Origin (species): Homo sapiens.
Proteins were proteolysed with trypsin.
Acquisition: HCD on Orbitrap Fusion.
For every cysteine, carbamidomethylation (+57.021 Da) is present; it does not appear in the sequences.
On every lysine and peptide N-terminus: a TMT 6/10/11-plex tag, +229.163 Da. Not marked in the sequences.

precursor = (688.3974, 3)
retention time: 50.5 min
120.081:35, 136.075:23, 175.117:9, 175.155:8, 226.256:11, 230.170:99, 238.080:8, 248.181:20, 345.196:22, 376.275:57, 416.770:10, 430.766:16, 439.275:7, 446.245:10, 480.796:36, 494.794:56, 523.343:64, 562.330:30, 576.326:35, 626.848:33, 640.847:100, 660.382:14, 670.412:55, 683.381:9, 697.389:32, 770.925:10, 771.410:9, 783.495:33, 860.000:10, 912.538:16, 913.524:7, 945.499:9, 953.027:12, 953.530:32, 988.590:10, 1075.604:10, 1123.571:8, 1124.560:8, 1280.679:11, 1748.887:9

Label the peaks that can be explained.
376.275: y1+ +K, 523.343: y2+ +F, 670.412: y3+ +F, 783.495: y4+ +L, 912.538: y5+ +E, 1075.604: y6+ +Y, 860.000: y10++, 345.196: b1+ +D, 430.766: b4++ +KGT, 988.590: b5+ +Q, 494.794: b5++, 576.326: b6++ +Y, 1280.679: b7+ +E, 640.847: b7++, 697.389: b8++ +L, 770.925: b9++ +F, 120.081: imm. F, 136.075: imm. Y, 230.170: whole tag

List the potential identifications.
DKGTQYELFFK
Match confidence: near certain, 99%
Runners-up: -

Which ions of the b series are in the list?
b1, b4, b5, b6, b7, b8 and b9.

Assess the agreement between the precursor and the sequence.
The theoretical value, m/z 688.3975, yields a relative error of -0.2 ppm.